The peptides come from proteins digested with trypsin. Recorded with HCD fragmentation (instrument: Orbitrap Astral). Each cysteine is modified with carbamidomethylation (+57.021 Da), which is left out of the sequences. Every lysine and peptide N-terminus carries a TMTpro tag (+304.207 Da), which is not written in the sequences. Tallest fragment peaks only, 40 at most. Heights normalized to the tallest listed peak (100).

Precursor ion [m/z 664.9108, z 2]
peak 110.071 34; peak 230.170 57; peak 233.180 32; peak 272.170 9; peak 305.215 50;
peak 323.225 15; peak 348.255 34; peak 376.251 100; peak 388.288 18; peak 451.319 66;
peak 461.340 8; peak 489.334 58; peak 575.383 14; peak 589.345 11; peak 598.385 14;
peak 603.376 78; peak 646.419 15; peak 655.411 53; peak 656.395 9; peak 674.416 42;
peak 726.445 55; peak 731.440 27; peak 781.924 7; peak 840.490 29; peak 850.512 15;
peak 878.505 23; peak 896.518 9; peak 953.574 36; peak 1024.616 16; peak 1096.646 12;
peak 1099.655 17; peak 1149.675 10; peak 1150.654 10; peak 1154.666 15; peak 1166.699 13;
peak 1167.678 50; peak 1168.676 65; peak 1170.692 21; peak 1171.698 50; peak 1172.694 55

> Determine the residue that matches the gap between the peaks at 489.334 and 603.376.
Observed difference: 114.042. Matching residue: asparagine (N). Residue mass: 114.043.

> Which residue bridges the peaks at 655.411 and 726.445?
For a gap of 71.034, the match is alanine (A), with residue mass 71.037.

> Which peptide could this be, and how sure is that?
ALNAGFK (confident)

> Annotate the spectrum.
451.319: y_1
598.385: y_2
655.411: y_3
726.445: y_4
840.490: y_5
953.574: y_6
376.251: b_1
489.334: b_2
603.376: b_3
674.416: b_4
731.440: b_5
878.505: b_6
348.255: a_1
461.340: a_2
575.383: a_3
646.419: a_4
850.512: a_6
656.395: p-NH3++
305.215: tag ion

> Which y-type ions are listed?
y1, y2, y3, y4, y5 and y6.